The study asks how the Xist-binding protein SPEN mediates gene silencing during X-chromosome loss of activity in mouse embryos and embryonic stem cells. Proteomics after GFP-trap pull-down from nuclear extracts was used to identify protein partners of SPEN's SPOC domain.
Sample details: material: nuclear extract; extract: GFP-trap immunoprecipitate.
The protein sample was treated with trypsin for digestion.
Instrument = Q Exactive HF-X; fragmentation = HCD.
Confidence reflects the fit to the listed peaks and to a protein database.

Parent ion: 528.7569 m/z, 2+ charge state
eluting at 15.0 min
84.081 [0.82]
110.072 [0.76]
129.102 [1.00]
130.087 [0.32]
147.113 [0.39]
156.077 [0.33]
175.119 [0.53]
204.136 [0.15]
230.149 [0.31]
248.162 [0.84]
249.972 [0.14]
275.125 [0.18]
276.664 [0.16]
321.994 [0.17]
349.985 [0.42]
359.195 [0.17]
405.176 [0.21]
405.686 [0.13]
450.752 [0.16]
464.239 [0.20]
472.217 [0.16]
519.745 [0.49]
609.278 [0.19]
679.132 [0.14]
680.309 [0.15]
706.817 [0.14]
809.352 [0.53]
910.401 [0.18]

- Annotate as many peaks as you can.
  {"147.113": "y1 +K", "248.162": "y2 +T", "464.239": "y8²⁺", "472.217": "b4", "609.278": "b5 +H", "680.309": "b6 +A", "809.352": "b7 +E", "405.176": "b7²⁺", "910.401": "b8 +T", "129.102": "y1-H2O", "130.087": "y1-NH3", "230.149": "y2-H2O", "359.195": "y3-H2O", "519.745": "prec-H2O²⁺", "84.081": "Imm-K-NH3", "110.072": "Imm-H"}

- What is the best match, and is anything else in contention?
  EARDHAETK
Confidence: 99%

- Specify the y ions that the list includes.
  y1, y2 and y8.